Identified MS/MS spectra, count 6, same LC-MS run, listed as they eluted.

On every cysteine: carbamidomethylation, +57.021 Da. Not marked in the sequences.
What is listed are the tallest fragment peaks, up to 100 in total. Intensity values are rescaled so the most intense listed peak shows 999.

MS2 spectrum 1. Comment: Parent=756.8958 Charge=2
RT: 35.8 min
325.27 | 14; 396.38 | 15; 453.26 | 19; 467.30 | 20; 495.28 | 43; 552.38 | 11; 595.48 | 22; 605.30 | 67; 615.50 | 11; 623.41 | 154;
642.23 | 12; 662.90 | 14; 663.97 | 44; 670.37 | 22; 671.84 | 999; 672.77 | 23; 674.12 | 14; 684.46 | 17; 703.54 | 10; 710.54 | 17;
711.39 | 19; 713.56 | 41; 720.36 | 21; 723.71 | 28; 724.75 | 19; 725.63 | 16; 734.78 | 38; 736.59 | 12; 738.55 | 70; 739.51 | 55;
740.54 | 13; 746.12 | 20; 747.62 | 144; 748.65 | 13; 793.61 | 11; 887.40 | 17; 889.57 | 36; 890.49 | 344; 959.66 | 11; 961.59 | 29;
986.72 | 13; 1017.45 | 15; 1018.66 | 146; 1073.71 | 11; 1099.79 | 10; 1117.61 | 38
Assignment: GIPGAVGAPGPAGASGDR(+6)
Reliability: confident
Modifications: a heavy SILAC label on R18
Elemental formula: C57[13C]6H103N21O22
Backbone bonds with an ion: 6 of 17
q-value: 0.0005
From protein: Collagen alpha-2(I) chain (Col1a2, Q01149)
Position in protein: 682-699
Measured neutral mass: 1511.777 Da
Order taken from the database: G1-I2, P3-A5, G10-R18
Peaks accounted for: 495.28 is b6, 595.48 is a8, 605.30 is b8-H2O, 623.41 is b8, 671.84 is y16++, 720.36 is b9, 747.62 is prec-H2O++, 890.49 is y10, 961.59 is y11, 1018.66 is y12, 1117.61 is y13

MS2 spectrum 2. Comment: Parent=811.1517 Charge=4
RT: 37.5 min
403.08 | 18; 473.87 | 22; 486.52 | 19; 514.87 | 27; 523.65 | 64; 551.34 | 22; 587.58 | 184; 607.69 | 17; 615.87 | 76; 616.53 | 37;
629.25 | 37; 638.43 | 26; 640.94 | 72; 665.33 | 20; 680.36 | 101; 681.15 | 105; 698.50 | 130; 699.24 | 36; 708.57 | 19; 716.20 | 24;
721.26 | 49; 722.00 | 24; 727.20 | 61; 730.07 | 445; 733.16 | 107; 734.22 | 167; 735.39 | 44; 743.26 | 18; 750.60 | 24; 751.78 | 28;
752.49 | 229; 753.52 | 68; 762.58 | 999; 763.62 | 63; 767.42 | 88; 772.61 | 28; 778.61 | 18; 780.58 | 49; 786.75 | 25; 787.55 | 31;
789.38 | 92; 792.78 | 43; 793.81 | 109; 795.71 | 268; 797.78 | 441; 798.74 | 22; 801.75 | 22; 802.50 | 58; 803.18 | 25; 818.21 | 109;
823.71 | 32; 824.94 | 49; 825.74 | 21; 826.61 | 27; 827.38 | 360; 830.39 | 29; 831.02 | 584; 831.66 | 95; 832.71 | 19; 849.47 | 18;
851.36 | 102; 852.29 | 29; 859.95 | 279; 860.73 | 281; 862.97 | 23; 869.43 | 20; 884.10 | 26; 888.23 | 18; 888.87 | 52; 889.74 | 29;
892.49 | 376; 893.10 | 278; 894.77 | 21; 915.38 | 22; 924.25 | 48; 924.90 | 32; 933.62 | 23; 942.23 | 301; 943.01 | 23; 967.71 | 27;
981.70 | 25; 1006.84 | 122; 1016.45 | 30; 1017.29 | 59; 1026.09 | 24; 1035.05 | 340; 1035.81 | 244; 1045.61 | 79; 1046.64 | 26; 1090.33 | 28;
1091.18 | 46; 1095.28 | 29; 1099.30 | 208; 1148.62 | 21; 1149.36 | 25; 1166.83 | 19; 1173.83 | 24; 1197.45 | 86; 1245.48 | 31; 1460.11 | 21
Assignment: R(+6)PQYSNPPVQGEVMEGADNQGAGEQGR(+6)PVR(+6)
Reliability: confident
Modifications: a heavy SILAC label on R1, a heavy SILAC label on R27 and a heavy SILAC label on R30
Elemental formula: C115[13C]18H211N45O47S
Backbone bonds with an ion: 12 of 29
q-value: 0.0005
From protein: Y-box-binding protein 1 (Ybx1, P62960)
Position in protein: 203-232
Measured neutral mass: 3240.578 Da
Order taken from the database: R1-Y4, P8-V9, G16-A17, D18-R30
Peaks accounted for: 551.34 is b4, 587.58 is b10++, 638.43 is b5, 680.36 is b12++, 698.50 is y13++, 730.07 is b13++, 733.16 is y21+++, 734.22 is y14++ or b6-H2O, 752.49 is b6, 753.52 is b6 isotope, 762.58 is y15++, 795.71 is b14++, 818.21 is y16-H2O++ or y16-NH3++, 827.38 is y16++, 831.02 is y24+++, 849.47 is b7, 851.36 is b15-NH3++ or b15-H2O++, 859.95 is b15++, 892.49 is y17++, 942.23 is y18++, 1006.84 is y19++, 1035.05 is y20++, 1045.61 is b9, 1046.64 is b9 isotope, 1099.30 is y21++, 1197.45 is y23++

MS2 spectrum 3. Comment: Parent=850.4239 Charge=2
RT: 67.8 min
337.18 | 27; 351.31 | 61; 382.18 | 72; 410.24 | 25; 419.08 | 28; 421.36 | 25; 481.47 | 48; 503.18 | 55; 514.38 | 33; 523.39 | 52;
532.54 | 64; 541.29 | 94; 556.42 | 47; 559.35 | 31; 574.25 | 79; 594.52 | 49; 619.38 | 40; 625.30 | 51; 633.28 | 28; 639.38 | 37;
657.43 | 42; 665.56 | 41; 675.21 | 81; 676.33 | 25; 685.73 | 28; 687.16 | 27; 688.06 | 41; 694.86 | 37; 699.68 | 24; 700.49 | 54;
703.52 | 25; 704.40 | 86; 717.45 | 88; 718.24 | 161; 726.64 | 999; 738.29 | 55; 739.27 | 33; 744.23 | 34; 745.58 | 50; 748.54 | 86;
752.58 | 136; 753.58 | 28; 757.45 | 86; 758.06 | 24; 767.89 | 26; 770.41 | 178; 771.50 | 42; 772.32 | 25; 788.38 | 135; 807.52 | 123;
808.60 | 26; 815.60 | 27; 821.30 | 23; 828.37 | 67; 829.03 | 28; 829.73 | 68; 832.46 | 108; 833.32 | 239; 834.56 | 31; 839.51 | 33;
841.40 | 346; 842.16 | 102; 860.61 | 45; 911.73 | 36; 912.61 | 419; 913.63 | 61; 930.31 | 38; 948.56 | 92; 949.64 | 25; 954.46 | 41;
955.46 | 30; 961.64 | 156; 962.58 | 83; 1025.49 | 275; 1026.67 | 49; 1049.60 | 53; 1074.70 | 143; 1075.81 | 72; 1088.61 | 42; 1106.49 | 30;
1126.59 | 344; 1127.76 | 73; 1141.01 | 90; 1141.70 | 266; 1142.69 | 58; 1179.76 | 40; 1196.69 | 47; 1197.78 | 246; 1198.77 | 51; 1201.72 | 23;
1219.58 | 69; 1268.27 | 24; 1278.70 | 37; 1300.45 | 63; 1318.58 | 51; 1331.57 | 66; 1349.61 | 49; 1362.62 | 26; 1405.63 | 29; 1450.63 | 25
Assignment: ADMGGAATICSAIVSAAK(+6)
Reliability: confident
Modifications: a heavy SILAC label on K18
Elemental formula: C63[13C]6H120N20O25S2
Backbone bonds with an ion: 11 of 17
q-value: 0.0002
From protein: Cytosol aminopeptidase (Lap3, Q9CPY7)
Position in protein: 304-321
Measured neutral mass: 1698.833 Da
Order taken from the database: A1-D2, M3-A6, A16-K18
Peaks accounted for: 481.47 is y5, 503.18 is b6, 556.42 is b7-H2O, 574.25 is b7, 594.52 is y6, 657.43 is b8-H2O, 665.56 is y7, 675.21 is b8, 676.33 is b8 isotope, 748.54 is y16-H2O++, 752.58 is y8, 753.58 is y8 isotope, 757.45 is y16++, 770.41 is b9-H2O, 771.50 is b9-H2O isotope, 788.38 is b9, 841.40 is prec-H2O++, 912.61 is y9, 913.63 is y9 isotope, 948.56 is b10, 949.64 is b10 isotope, 1025.49 is y10, 1026.67 is y10 isotope, 1088.61 is b12-H2O, 1106.49 is b12, 1126.59 is y11, 1127.76 is y11 isotope, 1179.76 is y12-H2O, 1197.78 is y12, 1198.77 is y12 isotope, 1201.72 is b13-H2O, 1219.58 is b13, 1318.58 is b14, 1405.63 is b15

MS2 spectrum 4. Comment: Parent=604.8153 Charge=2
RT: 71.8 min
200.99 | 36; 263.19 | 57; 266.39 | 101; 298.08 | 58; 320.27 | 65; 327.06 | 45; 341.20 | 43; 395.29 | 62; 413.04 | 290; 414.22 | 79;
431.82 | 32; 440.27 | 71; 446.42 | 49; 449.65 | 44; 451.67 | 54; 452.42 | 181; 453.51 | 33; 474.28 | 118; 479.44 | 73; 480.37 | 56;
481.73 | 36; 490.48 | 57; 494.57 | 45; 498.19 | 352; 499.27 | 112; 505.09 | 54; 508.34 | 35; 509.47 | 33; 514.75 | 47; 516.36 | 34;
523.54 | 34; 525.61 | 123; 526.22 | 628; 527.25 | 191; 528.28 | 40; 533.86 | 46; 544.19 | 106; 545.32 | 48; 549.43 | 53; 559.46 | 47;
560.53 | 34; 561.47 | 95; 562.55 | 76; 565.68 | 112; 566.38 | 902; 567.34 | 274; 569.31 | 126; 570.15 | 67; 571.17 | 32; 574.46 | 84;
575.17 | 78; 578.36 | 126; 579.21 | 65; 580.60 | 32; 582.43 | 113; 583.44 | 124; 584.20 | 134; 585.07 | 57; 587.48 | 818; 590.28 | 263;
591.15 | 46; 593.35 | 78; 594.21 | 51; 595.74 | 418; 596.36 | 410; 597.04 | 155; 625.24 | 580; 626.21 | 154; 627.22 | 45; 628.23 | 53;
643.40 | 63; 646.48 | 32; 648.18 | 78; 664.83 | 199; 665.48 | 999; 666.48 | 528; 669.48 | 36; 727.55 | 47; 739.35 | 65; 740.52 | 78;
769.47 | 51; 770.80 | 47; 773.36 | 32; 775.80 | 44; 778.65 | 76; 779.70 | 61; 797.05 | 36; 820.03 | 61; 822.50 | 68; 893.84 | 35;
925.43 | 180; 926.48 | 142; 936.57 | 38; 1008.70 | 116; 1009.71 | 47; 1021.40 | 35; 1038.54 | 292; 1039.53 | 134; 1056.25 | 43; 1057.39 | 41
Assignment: EADDIVNWLK(+6)
Reliability: confident
Modifications: a heavy SILAC label on K10
Elemental formula: C48[13C]6H83N13O18
Backbone bonds with an ion: 6 of 9
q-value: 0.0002
From protein: Protein disulfide-isomerase (P4hb, P09103)
Position in protein: 123-132
Measured neutral mass: 1207.616 Da
Order taken from the database: E1-A2, L9-K10
Peaks accounted for: 266.39 is y2, 298.08 is b3-H2O, 413.04 is b4-H2O, 414.22 is b4-H2O isotope, 452.42 is y3, 453.51 is y3 isotope, 526.22 is b5-H2O, 527.25 is b5-H2O isotope, 544.19 is b5, 545.32 is b5 isotope, 566.38 is y4, 567.34 is y4 isotope, 595.74 is prec-H2O++, 625.24 is b6-H2O, 626.21 is b6-H2O isotope, 643.40 is b6, 665.48 is y5, 666.48 is y5 isotope, 739.35 is b7-H2O, 778.65 is y6, 925.43 is b8-H2O, 1008.70 is y8, 1009.71 is y8 isotope, 1038.54 is b9-H2O

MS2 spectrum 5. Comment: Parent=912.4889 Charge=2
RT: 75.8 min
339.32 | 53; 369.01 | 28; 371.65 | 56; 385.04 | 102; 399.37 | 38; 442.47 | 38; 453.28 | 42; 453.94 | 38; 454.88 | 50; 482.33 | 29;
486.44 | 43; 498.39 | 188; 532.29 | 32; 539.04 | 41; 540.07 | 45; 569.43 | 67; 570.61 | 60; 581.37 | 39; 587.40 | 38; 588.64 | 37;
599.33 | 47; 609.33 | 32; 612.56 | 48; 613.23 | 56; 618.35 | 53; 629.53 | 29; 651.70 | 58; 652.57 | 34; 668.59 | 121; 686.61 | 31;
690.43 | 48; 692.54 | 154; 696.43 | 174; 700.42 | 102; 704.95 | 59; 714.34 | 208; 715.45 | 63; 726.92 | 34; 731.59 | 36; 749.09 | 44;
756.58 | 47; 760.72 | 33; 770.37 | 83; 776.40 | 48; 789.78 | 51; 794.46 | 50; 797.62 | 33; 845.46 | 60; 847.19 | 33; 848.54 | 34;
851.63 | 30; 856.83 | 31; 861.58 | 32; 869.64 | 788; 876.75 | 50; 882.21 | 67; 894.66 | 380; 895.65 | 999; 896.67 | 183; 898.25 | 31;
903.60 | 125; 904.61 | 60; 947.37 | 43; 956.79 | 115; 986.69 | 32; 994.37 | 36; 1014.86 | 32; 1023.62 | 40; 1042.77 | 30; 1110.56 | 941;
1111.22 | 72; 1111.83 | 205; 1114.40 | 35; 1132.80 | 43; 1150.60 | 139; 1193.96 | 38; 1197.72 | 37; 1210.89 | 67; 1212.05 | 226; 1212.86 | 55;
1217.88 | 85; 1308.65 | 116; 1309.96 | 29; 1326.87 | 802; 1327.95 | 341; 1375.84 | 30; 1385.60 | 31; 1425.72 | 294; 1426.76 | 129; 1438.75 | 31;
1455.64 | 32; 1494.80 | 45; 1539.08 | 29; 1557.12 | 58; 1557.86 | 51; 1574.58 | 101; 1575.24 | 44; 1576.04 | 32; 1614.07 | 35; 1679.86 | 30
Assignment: LDGLVDTPTGYIESLPK(+6)
Reliability: fairly confident
Modifications: a heavy SILAC label on K17
Elemental formula: C76[13C]6H132N18O28
Backbone bonds with an ion: 7 of 16
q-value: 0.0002
From protein: Nucleosome assembly protein 1-like 1 (Nap1l1, P28656)
Position in protein: 56-72
Measured neutral mass: 1822.963 Da
Order taken from the database: L1-G3, P8-Y11, I12-L15, P16-K17
Peaks accounted for: 399.37 is b4, 498.39 is b5, 613.23 is b6, 692.54 is y6, 696.43 is b7-H2O, 714.34 is b7, 715.45 is b7 isotope, 770.37 is y14++, 894.66 is b9-H2O or y8-H2O, 903.60 is prec-H2O++, 1110.56 is y10, 1308.65 is y12-H2O, 1326.87 is y12, 1327.95 is y12 isotope, 1425.72 is y13, 1426.76 is y13 isotope, 1574.58 is b15

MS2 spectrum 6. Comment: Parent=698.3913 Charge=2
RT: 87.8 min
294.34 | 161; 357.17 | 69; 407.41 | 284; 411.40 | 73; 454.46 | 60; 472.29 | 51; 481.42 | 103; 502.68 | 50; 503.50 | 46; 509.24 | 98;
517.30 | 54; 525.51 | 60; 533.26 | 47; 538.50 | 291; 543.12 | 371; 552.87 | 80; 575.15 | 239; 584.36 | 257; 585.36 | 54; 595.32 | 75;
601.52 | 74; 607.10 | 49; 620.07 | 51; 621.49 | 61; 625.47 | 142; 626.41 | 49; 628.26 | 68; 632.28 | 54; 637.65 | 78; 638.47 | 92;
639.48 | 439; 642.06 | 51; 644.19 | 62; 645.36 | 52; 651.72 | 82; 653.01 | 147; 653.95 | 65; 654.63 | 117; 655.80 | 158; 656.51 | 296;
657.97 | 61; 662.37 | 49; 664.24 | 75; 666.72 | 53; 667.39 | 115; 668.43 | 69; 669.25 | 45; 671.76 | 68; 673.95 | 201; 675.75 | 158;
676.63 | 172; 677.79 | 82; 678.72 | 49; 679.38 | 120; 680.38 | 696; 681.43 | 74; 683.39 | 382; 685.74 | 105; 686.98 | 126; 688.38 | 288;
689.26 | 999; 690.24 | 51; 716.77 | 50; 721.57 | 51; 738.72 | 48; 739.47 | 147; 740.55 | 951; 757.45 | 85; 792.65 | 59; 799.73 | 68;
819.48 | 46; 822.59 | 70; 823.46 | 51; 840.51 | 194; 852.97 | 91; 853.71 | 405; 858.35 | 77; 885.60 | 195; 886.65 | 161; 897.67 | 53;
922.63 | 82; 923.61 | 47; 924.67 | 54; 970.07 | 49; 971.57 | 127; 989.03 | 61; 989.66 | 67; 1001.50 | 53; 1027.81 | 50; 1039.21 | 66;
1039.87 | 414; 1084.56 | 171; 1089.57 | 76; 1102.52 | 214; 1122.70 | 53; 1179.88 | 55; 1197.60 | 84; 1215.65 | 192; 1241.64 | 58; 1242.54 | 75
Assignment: LDQWLTTMLLR(+6)
Reliability: confident
Modifications: a heavy SILAC label on R11
Elemental formula: C57[13C]6H104N16O17S
Backbone bonds with an ion: 9 of 10
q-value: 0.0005
Measured neutral mass: 1394.768 Da
Order taken from the database: L1-D2
Peaks accounted for: 294.34 is y2, 357.17 is b3, 407.41 is y3, 538.50 is y4, 543.12 is b4, 584.36 is y9++, 621.49 is y5-H2O, 638.47 is b5-H2O, 639.48 is y5, 656.51 is b5, 689.26 is prec-H2O++, 739.47 is b6-H2O, 740.55 is y6, 757.45 is b6, 840.51 is b7-H2O, 853.71 is y7, 971.57 is b8-H2O, 989.66 is b8, 1039.87 is y8, 1084.56 is b9-H2O, 1102.52 is b9, 1197.60 is b10-H2O, 1215.65 is b10

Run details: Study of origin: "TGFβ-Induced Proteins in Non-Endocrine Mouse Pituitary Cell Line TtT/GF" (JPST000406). The sample analysed here came from Mus musculus. TtT/GF cells SILAC-labelled (light Arg/Lys vs 13C6 Arg/Lys); vehicle (light) mixed with TGFβ or SB431542 (heavy) samples; proteins fractionated into about 24 fractions; LC-MS/MS on LTQ Orbitrap. Sample conditions: strain: TtT/GF; material: cultured cells; silac mix: vehicle (light) and SB431542 TGFβ receptor I inhibitor (heavy); fraction: fraction 7. The peptides come from proteins digested with trypsin. Instrument: LTQ Orbitrap. Fragment masses are of low resolution, good to about 0.5 m/z.